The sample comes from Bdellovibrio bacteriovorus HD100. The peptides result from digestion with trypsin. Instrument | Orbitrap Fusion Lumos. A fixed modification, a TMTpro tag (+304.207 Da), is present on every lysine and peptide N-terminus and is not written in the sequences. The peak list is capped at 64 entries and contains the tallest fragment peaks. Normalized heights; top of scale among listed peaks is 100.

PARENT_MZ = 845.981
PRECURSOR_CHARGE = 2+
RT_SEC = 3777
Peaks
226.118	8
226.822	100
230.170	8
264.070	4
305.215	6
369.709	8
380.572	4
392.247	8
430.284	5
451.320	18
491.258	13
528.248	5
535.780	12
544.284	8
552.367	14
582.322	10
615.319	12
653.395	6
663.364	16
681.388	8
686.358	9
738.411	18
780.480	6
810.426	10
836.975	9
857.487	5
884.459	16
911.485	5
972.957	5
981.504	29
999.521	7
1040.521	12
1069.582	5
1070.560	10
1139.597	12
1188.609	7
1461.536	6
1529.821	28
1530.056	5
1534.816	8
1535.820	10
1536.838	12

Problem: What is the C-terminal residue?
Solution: Lysine (K)

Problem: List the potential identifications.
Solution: SGVDFTEVTK, 99%

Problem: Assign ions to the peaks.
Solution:
whole tag: 305.215
b1: 392.247
y1: 451.320
y2: 552.367
b4: 663.364
y4: 780.480
b5: 810.426
p-H2O++: 836.975
b6: 911.485
b7: 1040.521
b8: 1139.597

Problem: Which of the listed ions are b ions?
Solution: b1, b4, b5, b6, b7 and b8.